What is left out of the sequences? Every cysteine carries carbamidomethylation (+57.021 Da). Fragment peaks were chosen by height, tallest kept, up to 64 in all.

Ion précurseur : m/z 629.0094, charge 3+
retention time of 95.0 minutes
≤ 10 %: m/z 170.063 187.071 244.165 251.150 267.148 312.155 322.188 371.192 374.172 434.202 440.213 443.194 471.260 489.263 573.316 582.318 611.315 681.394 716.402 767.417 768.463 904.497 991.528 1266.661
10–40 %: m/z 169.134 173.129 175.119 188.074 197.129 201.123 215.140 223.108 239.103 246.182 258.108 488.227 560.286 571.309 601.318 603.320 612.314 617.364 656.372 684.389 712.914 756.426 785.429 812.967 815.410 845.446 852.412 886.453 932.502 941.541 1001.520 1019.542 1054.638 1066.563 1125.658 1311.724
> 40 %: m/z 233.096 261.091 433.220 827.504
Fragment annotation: 233.10 is a2; 246.18 is y2; 258.11 is int GEA; 261.09 is b2; 371.19 is int LGEA; 374.17 is b3; 443.19 is b4-H2O; 471.26 is y4-H2O; 489.26 is y4; 617.36 is y5; 656.37 is y12^2+; 681.39 is int PIKQDV; 712.91 is y13^2+; 756.43 is y14^2+; 812.97 is y15^2+; 827.50 is y7; 941.54 is y8; 1054.64 is y9; 1125.66 is y10; 1311.72 is y12
Peptide call: MEISLGEALNPIKQDVK
Confidence: high, 99%
Modifications: none; Monoisotopic mass: 1884.0026 Da; Precursor mass error: +2.0 ppm; Bonds covered: 11 of 16; Observed mass: 1884.006 Da; Stretches of unproven order: M1-E2, G6-E7, P11-I12, Q14-D15, V16-K17
Probable co-eluting peptide: RAEMIVDAFNQMQGFK/3 at m/z 628.98, with 488.23 is b4; 601.32 is b5; 815.41 is b7; 886.45 is b8

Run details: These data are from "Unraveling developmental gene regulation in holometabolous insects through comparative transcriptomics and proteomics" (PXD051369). The sample is from Bombyx mori. Digested with trypsin. Mass spectrometer: Orbitrap Exploris 480. Fragmentation method: HCD.